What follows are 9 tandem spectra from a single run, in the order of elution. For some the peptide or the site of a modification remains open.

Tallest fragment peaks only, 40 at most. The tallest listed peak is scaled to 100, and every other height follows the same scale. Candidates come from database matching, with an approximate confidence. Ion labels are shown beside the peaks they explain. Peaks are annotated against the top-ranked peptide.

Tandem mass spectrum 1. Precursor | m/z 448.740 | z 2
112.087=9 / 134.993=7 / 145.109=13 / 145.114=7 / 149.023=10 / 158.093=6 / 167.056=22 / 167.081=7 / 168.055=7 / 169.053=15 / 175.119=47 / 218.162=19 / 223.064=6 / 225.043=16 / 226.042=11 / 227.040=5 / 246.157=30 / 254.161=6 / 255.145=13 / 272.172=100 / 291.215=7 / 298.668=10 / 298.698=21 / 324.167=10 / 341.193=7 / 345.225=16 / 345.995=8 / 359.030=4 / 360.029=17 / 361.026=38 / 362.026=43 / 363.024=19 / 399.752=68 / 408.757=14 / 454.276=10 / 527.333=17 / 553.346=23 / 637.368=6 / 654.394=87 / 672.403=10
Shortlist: no peptide assigned

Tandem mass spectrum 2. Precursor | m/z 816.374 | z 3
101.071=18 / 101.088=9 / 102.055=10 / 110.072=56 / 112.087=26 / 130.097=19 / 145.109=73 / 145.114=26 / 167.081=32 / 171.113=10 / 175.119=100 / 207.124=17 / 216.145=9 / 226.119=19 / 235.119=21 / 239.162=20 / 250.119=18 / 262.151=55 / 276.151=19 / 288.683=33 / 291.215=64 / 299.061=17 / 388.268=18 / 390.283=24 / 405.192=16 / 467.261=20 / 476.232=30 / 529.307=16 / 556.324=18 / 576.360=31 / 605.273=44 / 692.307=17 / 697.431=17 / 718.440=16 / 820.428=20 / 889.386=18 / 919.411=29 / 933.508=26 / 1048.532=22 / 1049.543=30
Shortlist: no peptide assigned

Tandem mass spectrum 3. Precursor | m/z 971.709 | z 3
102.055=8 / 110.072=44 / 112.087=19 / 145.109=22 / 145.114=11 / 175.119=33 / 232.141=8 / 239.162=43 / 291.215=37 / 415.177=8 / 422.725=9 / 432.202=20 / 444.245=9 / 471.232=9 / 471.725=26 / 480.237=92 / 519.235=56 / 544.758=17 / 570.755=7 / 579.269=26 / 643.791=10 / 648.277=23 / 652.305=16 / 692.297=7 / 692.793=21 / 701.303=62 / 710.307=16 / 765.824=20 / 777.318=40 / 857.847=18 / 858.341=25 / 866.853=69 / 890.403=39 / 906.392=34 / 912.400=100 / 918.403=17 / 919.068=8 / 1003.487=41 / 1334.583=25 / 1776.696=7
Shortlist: unknown

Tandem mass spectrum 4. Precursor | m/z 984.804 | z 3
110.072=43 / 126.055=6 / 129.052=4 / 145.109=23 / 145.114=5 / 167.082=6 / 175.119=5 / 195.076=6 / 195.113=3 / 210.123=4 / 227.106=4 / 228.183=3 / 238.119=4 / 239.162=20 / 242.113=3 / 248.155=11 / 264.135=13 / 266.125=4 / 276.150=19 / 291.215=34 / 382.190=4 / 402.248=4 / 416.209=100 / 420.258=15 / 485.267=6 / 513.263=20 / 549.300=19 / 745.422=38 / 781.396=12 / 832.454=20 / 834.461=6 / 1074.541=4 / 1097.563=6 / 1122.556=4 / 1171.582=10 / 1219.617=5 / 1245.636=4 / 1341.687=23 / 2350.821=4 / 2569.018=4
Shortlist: unassigned

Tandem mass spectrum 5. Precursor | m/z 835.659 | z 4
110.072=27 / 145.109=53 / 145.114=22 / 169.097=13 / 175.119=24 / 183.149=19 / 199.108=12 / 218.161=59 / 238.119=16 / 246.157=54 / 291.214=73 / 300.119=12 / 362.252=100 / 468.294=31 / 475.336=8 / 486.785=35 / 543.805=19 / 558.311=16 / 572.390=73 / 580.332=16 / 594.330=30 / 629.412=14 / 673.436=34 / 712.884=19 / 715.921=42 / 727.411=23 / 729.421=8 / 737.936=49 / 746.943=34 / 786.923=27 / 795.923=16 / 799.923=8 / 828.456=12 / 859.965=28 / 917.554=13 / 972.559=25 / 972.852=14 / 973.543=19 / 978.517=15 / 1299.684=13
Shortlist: unidentified

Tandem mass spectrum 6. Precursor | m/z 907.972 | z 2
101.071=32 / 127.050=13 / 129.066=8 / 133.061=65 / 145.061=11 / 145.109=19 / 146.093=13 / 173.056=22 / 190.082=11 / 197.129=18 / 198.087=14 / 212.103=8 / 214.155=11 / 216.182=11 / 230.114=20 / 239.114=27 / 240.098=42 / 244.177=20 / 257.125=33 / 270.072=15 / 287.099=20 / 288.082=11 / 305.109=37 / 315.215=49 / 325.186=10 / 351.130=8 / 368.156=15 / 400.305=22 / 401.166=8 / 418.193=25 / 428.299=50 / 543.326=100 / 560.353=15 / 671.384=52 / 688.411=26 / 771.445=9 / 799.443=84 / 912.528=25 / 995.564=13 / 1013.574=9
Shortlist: unknown

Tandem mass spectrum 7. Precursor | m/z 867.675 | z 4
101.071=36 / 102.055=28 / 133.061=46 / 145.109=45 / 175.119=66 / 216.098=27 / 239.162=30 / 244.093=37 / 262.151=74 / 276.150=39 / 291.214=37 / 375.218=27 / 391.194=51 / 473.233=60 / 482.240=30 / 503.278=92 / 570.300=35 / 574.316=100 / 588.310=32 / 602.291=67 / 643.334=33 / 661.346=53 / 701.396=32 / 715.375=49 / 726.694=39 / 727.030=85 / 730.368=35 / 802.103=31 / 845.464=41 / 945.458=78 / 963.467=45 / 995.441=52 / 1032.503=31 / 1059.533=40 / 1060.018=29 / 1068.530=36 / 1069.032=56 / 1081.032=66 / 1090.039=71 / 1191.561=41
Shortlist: none found

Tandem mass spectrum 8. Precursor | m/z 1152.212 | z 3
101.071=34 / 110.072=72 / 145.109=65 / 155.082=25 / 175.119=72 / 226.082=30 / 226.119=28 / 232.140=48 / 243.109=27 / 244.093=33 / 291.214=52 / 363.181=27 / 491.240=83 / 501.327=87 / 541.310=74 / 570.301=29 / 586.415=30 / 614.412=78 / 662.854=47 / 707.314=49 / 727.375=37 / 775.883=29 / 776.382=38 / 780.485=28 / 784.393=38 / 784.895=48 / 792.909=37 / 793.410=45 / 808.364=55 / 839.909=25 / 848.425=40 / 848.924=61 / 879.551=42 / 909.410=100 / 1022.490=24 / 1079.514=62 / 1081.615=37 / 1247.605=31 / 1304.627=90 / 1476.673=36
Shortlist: no peptide assigned

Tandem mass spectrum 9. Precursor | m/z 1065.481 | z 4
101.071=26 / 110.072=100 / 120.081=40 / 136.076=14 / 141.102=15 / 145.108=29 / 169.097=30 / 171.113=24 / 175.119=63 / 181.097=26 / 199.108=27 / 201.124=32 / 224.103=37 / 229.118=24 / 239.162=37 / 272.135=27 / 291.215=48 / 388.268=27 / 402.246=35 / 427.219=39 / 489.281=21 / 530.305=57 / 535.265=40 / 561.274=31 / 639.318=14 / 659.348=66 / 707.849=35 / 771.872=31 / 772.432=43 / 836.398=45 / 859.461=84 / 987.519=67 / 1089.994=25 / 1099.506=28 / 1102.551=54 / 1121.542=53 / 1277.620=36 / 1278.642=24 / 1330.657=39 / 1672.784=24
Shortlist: no peptide assigned

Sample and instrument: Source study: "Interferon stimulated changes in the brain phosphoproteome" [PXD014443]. Material from Mus musculus was analysed. The enzyme used for digestion was trypsin. Run on Q Exactive.